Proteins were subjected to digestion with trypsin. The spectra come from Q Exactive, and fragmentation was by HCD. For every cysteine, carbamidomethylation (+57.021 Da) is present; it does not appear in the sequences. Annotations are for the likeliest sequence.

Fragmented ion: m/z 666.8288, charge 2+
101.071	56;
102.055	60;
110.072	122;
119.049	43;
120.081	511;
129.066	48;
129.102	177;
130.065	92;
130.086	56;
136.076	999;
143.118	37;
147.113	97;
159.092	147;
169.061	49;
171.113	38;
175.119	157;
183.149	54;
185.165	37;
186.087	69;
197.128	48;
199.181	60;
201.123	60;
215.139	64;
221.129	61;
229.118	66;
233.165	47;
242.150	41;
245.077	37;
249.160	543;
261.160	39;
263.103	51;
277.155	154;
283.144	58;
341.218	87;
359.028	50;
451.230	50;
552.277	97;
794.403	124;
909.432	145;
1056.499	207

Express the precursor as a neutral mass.
Computed: 1331.643 Da. Method: (m/z − 1.00728) × 2.

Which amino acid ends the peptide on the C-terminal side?
Arginine, R.

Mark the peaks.
y1 +R (175.12), y3 +FE (451.23), y4 +T (552.28), y6 +EL (794.40), y7 +D (909.43), y8 +F (1056.50), b2 +LY (277.16), a2 (249.16), LT-H2O internal (197.13), LT internal (215.14), DE internal (245.08), FD internal (263.10), immonium E (102.06), immonium F (120.08), immonium Y (136.08)

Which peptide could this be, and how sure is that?
LYFDELTFER
How sure: 0.99